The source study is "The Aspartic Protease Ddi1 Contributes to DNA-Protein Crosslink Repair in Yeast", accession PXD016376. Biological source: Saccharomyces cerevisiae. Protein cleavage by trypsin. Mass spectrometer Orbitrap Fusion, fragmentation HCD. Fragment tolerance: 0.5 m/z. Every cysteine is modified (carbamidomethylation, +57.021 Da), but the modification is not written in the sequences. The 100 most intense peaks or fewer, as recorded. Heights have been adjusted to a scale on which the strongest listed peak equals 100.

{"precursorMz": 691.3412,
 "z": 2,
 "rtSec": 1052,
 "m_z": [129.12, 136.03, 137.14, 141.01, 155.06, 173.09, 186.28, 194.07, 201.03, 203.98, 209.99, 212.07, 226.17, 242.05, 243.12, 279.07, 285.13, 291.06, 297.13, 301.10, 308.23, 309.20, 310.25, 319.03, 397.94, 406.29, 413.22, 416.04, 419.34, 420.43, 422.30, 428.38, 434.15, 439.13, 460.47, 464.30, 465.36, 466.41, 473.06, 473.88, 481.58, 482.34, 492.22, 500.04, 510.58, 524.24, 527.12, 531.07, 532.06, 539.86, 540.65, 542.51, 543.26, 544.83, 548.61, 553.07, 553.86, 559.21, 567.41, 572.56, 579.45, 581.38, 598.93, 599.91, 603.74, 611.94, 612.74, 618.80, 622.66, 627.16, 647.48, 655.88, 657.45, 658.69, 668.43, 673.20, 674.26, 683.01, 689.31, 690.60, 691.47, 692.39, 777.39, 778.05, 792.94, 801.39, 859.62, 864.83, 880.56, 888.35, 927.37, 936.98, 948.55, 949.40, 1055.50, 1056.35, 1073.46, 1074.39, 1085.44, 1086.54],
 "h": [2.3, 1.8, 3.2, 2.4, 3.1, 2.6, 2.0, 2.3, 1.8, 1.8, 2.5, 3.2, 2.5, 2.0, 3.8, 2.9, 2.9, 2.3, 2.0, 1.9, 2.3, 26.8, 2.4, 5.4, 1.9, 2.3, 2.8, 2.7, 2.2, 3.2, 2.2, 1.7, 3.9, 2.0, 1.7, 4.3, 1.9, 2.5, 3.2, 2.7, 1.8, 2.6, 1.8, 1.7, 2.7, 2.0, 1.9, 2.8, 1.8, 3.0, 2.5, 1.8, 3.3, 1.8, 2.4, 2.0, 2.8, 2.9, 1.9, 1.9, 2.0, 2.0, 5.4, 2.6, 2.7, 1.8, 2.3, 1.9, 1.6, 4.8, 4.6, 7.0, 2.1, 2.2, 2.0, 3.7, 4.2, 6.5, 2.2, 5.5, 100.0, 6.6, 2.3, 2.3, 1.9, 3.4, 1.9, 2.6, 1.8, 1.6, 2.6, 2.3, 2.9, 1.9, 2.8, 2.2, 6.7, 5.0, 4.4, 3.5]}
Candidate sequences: {"APQHFYNSQPGK(+8)": "near certain, 99%"}
Molecular formula: C56[13C]6H88N16[15N]2O18
Calculated mass: 1380.6666 Da
Precursor mass error: +0.9 ppm
Intensity explained: 24%
Cleavages seen: 8 of 11
Protein: Acetyl-coenzyme A synthetase 2 (ACS2, P52910)
Residues: 20-31
Organism: Saccharomyces cerevisiae
Precursor neutral mass: 1380.668 Da
Ion assignments:
136.03,imm. Y
141.01,a(2)
155.06,y(1)
194.07,y(2)-H2O
212.07,y(2)
279.07,b(3)-H2O
297.13,b(3)
309.20,y(3)
434.15,b(4)
524.24,y(5)
543.26,y(9) 2+
581.38,b(5)
655.88,y(11) 2+
801.39,y(7)
927.37,b(8)-H2O
948.55,y(8)
949.40,y(8) isotope
1055.50,b(9)-H2O
1073.46,b(9)
1074.39,b(9) isotope
1085.44,y(9)
1086.54,y(9) isotope